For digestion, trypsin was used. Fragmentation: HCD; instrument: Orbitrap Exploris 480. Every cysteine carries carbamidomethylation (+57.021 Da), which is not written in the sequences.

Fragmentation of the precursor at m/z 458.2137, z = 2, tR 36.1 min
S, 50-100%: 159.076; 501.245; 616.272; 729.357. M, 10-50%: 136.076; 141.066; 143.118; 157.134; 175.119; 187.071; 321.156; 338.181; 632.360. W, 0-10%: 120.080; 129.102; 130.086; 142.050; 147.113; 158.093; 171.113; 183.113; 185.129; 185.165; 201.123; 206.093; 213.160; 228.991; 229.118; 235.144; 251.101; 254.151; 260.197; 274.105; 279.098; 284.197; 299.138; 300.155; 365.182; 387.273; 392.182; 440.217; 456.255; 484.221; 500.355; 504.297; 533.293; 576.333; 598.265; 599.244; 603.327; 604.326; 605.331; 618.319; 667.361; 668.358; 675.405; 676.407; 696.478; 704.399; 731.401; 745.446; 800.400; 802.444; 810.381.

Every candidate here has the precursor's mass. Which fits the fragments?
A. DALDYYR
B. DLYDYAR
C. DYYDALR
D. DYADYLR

The peptide is DALDYYR (A). The number of matched b and y ions is 9 for A, 4 for B, 3 for C and 3 for D.

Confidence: high, 99%
What each peak is:
ion	m/z
immonium Y	136.076
internal AL-CO	157.134
y(1)-NH3+	158.093
a(2)+	159.076
y(1)+	175.119
internal AL	185.129
b(2)+	187.071
internal LD-CO	201.123
internal LD	229.118
internal DY-CO	251.101
internal DY	279.098
b(3)+	300.155
y(2)-NH3+	321.156
y(2)+	338.181
y(5)++	365.182
internal LDY	392.182
y(3)-NH3+	484.221
y(3)+	501.245
y(4)-H2O+	598.265
y(4)-NH3+	599.244
y(4)+	616.272
y(5)+	729.357
y(6)+	800.400